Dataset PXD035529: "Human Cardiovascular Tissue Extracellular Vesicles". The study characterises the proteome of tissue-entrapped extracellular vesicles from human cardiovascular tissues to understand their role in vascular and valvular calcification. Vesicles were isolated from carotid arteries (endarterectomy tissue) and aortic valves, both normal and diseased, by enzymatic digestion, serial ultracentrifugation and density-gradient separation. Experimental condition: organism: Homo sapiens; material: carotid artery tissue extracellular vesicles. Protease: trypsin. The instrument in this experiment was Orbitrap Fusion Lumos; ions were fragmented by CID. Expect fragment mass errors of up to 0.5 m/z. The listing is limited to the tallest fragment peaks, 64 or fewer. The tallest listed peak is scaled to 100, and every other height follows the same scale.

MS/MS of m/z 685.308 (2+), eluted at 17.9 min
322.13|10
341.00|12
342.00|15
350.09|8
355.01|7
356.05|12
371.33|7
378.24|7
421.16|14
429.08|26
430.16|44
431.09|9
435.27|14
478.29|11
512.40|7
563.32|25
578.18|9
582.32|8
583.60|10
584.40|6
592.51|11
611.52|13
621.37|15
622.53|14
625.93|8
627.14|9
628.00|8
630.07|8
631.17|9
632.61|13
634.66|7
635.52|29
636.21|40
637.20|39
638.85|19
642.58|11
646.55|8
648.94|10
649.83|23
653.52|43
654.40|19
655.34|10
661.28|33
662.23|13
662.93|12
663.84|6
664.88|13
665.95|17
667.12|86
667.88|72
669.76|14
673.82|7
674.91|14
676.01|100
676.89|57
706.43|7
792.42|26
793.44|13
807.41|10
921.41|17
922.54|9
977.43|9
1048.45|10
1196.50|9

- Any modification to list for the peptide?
  Yes, list dioxidation on M3 and oxidation on M10.

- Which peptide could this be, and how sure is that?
  ADM[Dioxidation]VETQQLM[Oxidation]R (90%)

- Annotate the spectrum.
  435.27: y3; 563.32: y4; 792.42: y6; 921.41: y7; 592.51: y9++; 649.83: y10++; 350.09: b3; 578.18: b5; 807.41: b7; 1048.45: b9; 661.28: b6-H2O; 421.16: a4; 322.13: y2 or a3; 676.01: precursor-H2O++; 662.23: b6-H2O 13C; 793.44: y6 13C; 922.54: y7 13C

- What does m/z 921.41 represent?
  m/z 921.41 is identified as y7, representing the last 7 residues (ETQQLMR), charge 1+.

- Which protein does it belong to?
  EH domain-containing protein 2 (EHD2, Q9NZN4, Homo sapiens), residues 221 to 231.

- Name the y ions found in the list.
  y3, y4, y6, y7, y9 and y10.